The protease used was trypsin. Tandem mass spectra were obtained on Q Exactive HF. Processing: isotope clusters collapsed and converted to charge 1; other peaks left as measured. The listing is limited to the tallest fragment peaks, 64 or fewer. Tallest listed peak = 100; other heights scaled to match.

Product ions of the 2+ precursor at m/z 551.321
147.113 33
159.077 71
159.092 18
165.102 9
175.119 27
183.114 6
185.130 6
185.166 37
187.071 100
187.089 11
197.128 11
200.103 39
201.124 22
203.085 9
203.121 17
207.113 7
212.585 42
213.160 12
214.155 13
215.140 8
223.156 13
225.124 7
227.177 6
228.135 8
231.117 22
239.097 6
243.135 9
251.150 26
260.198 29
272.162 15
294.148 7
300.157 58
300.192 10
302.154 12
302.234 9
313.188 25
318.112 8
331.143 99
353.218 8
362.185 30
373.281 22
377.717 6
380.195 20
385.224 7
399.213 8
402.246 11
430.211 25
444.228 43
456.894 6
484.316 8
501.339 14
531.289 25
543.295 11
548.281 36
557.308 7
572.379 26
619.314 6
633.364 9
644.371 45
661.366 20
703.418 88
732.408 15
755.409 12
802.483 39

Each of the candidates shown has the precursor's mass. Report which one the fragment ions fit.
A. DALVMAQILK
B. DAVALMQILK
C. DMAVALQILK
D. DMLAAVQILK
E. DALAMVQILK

It is A, DALVMAQILK. b and y ions that find a matching peak: 9 for A, 5 for B, 5 for C, 4 for D and 7 for E.

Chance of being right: 0.99
Fragment assignments: y1 +K = 147.113, y2 +L = 260.198, y3 +I = 373.281, y4 +Q = 501.339, y5 +A = 572.379, y6 +M = 703.418, y7 +V = 802.483, b2 +DA = 187.071, b3 +L = 300.157, y4-NH3 = 484.316, a2 = 159.077, a3 = 272.162, int VMA = 302.154, int AQI = 313.188, int MAQ = 331.143, int VMAQ = 430.211, int MAQI = 444.228